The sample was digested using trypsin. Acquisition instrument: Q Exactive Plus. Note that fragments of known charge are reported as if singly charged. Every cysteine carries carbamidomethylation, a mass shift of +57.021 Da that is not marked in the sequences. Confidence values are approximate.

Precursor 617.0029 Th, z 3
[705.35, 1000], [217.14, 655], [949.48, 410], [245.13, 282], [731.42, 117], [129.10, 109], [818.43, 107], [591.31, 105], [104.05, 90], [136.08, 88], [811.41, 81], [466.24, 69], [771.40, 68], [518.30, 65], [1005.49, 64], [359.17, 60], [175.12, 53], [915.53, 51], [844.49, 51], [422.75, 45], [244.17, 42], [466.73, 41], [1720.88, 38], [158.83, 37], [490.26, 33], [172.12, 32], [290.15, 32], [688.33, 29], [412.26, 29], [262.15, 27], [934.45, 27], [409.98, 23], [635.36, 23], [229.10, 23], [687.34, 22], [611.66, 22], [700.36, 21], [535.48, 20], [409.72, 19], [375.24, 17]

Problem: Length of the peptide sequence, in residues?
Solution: Length: 17 residues.

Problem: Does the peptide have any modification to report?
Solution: None to report.

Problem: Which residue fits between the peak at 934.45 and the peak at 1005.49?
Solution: It works out to 71.04, which fits alanine (A) (residue mass 71.04).

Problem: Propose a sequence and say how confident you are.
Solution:
* KVDGSVNAYAINVSQKR | firm

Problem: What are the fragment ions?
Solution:
136.08 Imm-Y
175.12 y1
422.75 y7++
518.30 y4
700.36 b7
731.42 y6
771.40 b8
811.41 y15++
844.49 y7
915.53 y8
934.45 b9
1005.49 b10
1720.88 y16

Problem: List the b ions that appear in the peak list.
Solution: b7, b8, b9 and b10.

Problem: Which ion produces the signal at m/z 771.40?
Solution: The peak at m/z 771.40 belongs to b8, i.e. the first 8 residues (KVDGSVNA), charge 1+.

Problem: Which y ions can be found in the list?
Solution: y1, y4, y6, y7, y8, y15 and y16.

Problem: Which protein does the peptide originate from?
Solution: U4/U6.U5 small nuclear ribonucleoprotein 27 kDa protein (SNRNP27, Q8WVK2), residues 119 to 135.